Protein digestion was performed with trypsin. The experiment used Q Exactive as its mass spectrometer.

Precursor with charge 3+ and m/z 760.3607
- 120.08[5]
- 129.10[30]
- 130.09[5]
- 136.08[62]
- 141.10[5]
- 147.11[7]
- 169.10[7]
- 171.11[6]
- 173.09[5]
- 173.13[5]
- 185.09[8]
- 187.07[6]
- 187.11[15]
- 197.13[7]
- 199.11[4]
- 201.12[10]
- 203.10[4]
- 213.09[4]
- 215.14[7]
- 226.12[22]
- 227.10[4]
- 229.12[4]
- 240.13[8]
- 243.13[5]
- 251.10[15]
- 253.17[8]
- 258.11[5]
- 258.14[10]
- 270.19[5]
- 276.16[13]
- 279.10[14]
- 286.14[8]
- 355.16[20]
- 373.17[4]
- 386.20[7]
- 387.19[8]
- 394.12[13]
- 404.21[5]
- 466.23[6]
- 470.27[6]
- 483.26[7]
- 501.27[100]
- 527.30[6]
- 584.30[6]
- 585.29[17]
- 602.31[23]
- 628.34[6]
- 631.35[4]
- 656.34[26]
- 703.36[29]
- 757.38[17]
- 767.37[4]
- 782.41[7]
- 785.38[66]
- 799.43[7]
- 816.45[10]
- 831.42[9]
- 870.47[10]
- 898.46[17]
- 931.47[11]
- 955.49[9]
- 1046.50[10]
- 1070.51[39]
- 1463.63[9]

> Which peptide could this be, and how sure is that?
1) LREAGEELGDYDDLTTPQEK (99%)

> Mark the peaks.
* 129.10 = y1-H2O
* 130.09 = y1-NH3
* 136.08 = imm(Y)
* 147.11 = y1
* 171.11 = internal-LG
* 185.09 = internal-TT-H2O
* 187.07 = internal-GE
* 197.13 = internal-LT-H2O
* 199.11 = internal-TP
* 201.12 = internal-DL-CO
* 203.10 = internal-TT
* 215.14 = internal-LT
* 226.12 = internal-PQ
* 229.12 = internal-DL
* 243.13 = internal-EL
* 251.10 = internal-DY-CO
* 253.17 = b2-NH3
* 258.11 = internal-QE
* 258.14 = y2-H2O
* 270.19 = b2
* 276.16 = y2
* 279.10 = internal-DY
* 286.14 = internal-LGD
* 355.16 = internal-PQE
* 386.20 = y3-H2O
* 387.19 = y3-NH3
* 394.12 = internal-DYD
* 404.21 = y3
* 470.27 = b4
* 483.26 = y4-H2O
* 501.27 = y4
* 527.30 = b5
* 584.30 = y5-H2O
* 602.31 = y5
* 628.34 = a6
* 656.34 = b6
* 703.36 = y6
* 757.38 = a7
* 767.37 = b7-H2O
* 785.38 = b7
* 816.45 = y7
* 870.47 = a8
* 898.46 = b8
* 931.47 = y8
* 955.49 = b9
* 1046.50 = y9
* 1070.51 = b10
* 1463.63 = b13

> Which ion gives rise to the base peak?
m/z 501.27, ion y4, the last 4 residues (PQEK), charge 1+.